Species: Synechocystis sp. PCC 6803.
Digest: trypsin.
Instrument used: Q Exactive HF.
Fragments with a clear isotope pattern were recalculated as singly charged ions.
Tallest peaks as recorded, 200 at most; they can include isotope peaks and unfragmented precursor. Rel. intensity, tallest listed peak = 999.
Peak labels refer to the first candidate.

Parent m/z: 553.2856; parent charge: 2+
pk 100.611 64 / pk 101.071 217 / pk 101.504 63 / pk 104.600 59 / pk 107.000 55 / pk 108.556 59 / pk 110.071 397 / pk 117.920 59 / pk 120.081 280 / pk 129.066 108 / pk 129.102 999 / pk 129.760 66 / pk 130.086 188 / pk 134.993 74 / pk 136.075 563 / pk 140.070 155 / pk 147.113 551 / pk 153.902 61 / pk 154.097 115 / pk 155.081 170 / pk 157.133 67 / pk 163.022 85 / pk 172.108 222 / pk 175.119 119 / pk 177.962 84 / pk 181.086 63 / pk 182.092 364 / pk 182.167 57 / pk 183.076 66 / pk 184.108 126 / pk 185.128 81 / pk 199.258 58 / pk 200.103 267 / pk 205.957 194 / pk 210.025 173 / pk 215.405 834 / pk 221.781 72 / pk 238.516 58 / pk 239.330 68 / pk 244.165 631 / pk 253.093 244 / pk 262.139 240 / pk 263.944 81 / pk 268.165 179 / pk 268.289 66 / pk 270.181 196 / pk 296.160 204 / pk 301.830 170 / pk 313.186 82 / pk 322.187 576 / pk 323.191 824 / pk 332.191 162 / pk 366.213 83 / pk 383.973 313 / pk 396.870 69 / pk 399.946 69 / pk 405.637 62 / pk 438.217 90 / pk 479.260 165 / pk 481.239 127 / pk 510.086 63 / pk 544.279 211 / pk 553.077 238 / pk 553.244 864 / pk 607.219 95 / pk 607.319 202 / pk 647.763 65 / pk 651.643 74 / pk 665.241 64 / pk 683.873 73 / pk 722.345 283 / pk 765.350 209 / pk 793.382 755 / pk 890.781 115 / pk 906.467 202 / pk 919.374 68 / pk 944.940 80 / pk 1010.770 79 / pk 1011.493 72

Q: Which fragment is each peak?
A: 147.113 y1; 332.191 y3; 479.260 y4; 607.319 y5; 722.345 y6; 793.382 y7; 906.467 y8; 200.103 b2; 313.186 b3; 129.102 y1-H2O; 130.086 y1-NH3; 182.092 b2-H2O; 183.076 b2-NH3; 296.160 b3-NH3; 366.213 b4-H2O; 481.239 b5-H2O; 101.071 a1; 172.108 a2; 544.279 precursor-H2O++; 120.081 Imm-F

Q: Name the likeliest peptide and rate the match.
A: QAIADQFGQK
Match probability: 99%

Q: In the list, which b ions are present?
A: b2 and b3.

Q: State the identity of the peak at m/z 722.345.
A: m/z 722.345 is due to y6, that is, the last 6 residues (DQFGQK), charge 1+.

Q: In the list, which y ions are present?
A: y1, y3, y4, y5, y6, y7 and y8.

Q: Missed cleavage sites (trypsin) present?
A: No site was missed.